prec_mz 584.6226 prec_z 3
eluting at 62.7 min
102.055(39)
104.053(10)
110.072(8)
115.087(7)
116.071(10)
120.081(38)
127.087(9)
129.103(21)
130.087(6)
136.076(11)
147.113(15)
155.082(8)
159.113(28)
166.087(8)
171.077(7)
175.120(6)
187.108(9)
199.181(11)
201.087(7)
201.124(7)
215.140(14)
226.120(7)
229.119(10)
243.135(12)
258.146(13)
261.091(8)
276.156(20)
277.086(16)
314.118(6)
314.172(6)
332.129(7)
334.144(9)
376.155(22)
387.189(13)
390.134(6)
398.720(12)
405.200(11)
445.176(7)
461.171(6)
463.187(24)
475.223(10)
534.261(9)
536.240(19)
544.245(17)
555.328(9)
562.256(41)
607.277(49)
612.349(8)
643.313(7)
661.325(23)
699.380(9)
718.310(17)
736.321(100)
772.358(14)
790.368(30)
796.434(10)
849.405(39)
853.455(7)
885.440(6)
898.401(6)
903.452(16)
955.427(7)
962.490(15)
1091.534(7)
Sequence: SVM(ox)EVVELIEAMEEK
How sure: near certain, 99%
Not ruled out: none
Modified residues: oxidation on M3
Monoisotopic mass: 1750.8369 Da
Precursor mass error: +5.2 ppm
Intensity explained: 80%
Backbone bonds with an ion: 13 of 14
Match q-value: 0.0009
Peptide ends: one end was not made by the enzyme
Fragment annotation: 102.055 immonium E; 104.053 immonium M; 129.103 y1-H2O+; 130.087 y1-NH3+; 147.113 y1+; 159.113 a2+; 187.108 b2+; 201.087 int EA; 201.124 int EV-CO; 215.140 int EL-CO; 229.119 int EV; 243.135 int EL; 258.146 y2-H2O+; 261.091 int ME; 276.156 y2+; 277.086 int M(ox)E; 314.118 int EAM-H2O; 314.172 int IEA; 332.129 int EAM; 334.144 b3+; 376.155 int VM(ox)E; 387.189 y3-H2O+; 390.134 int MEE; 405.200 y3+; 445.176 b4-H2O+; 461.171 int EAME; 463.187 b4+; 475.223 int VM(ox)EV; 534.261 a5+; 536.240 y4+; 544.245 b5-H2O+; 562.256 b5+; 607.277 y5+; 643.313 b6-H2O+; 661.325 b6+; 718.310 y6-H2O+; 736.321 y6+; 772.358 b7-H2O+; 790.368 b7+; 849.405 y7+; 885.440 b8-H2O+; 903.452 b8+; 962.490 y8+; 1091.534 y9+

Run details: Proteins were digested with trypsin. Mass spectrometer Orbitrap Exploris 480, fragmentation HCD.